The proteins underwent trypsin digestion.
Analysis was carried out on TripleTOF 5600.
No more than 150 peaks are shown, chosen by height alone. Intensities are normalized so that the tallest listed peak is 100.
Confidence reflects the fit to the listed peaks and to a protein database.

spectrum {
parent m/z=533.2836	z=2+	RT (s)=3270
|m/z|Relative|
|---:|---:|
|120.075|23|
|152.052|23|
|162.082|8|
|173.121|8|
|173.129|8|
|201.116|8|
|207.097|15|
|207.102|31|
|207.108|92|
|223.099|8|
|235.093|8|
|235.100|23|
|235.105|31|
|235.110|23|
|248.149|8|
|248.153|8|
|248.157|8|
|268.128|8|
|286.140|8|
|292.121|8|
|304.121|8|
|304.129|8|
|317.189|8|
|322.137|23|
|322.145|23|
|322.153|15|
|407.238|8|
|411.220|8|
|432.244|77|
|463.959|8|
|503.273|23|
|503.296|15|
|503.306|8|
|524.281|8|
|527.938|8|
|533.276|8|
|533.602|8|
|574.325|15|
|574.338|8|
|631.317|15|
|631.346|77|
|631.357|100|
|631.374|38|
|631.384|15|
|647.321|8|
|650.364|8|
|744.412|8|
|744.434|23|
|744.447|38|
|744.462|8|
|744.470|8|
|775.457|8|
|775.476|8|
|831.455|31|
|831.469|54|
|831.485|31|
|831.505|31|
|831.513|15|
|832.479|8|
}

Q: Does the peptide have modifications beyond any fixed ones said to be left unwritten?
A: No, none.

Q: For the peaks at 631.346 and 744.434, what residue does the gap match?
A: They sit 113.088 apart, and that matches leucine or isoleucine (L/I) (residue mass 113.084).

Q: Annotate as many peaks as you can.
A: 248.157 y2 +TK, 432.244 y4 +PS, 503.273 y5 +A, 574.325 y6 +A, 631.346 y7 +G, 744.434 y8 +L, 831.455 y9 +S, 235.110 b2 +SF, 322.137 b3 +S, 304.129 b3-H2O, 524.281 precursor-H2O(2+), 268.128 int(PST-H2O), 286.140 int(PST)

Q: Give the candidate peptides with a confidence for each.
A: SFSLGAAPSTK [99%]

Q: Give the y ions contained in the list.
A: y2, y4, y5, y6, y7, y8 and y9.

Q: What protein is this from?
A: ATP synthase gamma chain, chloroplastic (ATPC, P12113), residues 172 to 182.

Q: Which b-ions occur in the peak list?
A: b2 and b3.

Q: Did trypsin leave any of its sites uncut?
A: None were missed.